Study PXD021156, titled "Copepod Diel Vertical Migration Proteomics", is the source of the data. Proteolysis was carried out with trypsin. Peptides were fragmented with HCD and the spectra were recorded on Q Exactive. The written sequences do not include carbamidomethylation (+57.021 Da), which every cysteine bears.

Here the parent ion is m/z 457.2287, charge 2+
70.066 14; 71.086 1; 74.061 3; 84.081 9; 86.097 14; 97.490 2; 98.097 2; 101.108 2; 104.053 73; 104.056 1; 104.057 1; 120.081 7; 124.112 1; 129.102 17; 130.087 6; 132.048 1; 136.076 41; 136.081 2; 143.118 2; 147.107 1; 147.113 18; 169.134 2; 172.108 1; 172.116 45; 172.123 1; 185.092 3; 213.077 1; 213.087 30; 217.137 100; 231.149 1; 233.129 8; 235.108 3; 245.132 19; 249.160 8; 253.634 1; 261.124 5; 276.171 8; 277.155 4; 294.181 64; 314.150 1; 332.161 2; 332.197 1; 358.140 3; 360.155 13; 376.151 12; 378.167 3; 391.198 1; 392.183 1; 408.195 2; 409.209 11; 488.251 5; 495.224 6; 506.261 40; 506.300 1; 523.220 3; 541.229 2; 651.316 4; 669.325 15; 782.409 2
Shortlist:
1) MLYPDFK (0.99)
Formula: C44H64N8O11S
Backbone bonds with an ion: 6 of 6
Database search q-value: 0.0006
Measured neutral mass: 912.443 Da
Order taken from the database: none
Peak labels: 147.113 y(1) +K | 294.181 y(2) +F | 409.209 y(3) +D | 506.261 y(4) +P | 253.634 y(4)++ | 669.325 y(5) +Y | 782.409 y(6) +L | 245.132 b(2) +ML | 408.195 b(3) +Y | 129.102 y(1)-H2O | 130.087 y(1)-NH3 | 276.171 y(2)-H2O | 277.155 y(2)-NH3 | 391.198 y(3)-H2O | 392.183 y(3)-NH3 | 488.251 y(4)-H2O | 651.316 y(5)-H2O | 217.137 a(2) | 185.092 int PD-CO | 213.087 int PD | 233.129 int YP-CO | 261.124 int YP | 360.155 int PDF | 376.151 int YPD | 523.220 int YPDF | 70.066 Imm-P | 84.081 Imm-K-NH3 | 86.097 Imm-L/I | 101.108 Imm-K | 104.053 Imm-M | 120.081 Imm-F | 136.076 Imm-Y